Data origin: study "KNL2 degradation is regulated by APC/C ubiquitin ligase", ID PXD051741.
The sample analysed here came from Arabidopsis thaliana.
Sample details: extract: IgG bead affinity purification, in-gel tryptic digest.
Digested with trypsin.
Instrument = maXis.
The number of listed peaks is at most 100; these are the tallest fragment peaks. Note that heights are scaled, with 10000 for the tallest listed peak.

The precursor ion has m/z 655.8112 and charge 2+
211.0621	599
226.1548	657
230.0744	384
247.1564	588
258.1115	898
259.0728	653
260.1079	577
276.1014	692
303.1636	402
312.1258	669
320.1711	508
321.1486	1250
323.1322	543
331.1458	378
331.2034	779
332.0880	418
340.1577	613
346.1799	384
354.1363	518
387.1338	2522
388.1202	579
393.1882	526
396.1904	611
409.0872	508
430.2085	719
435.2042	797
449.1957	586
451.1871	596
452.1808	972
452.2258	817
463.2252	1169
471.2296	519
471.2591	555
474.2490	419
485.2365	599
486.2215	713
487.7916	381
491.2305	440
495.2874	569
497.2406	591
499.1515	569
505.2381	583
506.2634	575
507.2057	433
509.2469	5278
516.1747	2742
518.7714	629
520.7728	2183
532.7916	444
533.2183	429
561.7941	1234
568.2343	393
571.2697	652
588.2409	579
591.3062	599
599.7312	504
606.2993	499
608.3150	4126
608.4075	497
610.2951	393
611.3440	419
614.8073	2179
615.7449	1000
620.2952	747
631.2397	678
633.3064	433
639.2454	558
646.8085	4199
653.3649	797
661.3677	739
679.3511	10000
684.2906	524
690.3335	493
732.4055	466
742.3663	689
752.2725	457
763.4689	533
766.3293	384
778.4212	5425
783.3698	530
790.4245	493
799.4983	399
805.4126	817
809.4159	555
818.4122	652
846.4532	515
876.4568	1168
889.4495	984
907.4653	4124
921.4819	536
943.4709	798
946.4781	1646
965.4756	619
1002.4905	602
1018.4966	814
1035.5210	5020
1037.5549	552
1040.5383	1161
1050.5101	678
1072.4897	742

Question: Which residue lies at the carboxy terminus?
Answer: Arginine, R.

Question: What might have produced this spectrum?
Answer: QM(+15.99)QEVAVGNYR
Conf.: 99%

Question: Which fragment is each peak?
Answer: 679.3511 y6 | 778.4212 y7 | 509.2469 y4 | 1035.5210 y9 | 646.8085 precursor-H2O 2+ | 608.3150 y5 | 907.4653 y8 | 516.1747 b4-NH3 | 387.1338 b3-NH3 | 889.4495 y8-H2O | 452.2258 y3 | 1018.4966 y9-NH3 | 276.1014 b2 | 259.0728 b2-NH3 | 320.1711 y2-H2O